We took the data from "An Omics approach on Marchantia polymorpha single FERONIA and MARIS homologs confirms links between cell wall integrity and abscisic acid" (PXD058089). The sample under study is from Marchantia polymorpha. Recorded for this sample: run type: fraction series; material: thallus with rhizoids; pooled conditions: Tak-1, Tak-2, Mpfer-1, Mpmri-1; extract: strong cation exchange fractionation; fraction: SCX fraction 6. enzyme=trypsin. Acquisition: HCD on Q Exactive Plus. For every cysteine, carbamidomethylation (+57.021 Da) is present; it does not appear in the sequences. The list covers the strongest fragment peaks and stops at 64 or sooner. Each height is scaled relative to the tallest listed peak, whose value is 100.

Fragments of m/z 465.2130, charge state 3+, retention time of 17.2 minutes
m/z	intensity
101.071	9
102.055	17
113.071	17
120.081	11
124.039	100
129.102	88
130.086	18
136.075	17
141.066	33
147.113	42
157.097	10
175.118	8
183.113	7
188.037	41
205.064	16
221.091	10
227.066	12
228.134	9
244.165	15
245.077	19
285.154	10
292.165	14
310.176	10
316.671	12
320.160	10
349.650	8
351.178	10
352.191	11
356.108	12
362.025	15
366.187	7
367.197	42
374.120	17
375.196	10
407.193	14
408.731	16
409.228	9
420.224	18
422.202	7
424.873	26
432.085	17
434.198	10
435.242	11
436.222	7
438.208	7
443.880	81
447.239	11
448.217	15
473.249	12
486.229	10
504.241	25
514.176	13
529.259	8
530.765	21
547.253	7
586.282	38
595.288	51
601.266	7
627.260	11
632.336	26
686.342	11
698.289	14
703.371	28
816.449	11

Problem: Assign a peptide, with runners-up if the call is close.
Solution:
#1 GM[Oxidation]EDELAKENNK: confident, 99%

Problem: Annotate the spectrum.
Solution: 102.055: immonium E, 129.102: y(1)-H2O, 130.086: y(1)-NH3, 141.066: b(2)-CH4SO, 147.113: y(1), 205.064: b(2), 316.671: y(5)(2+), 352.191: y(6)(2+), 356.108: EDE-H2O internal, 374.120: EDE internal, 375.196: y(3), 408.731: y(7)(2+), 443.880: p-CH4SO(3+), 473.249: y(8)(2+), 486.229: y(4)-H2O, 504.241: y(4), 514.176: b(5)-CH4SO, 530.765: y(9)(2+), 586.282: y(10)-H2O(2+), 595.288: y(10)(2+), 627.260: b(6)-CH4SO, 632.336: y(5), 686.342: y(6)-NH3, 703.371: y(6), 816.449: y(7)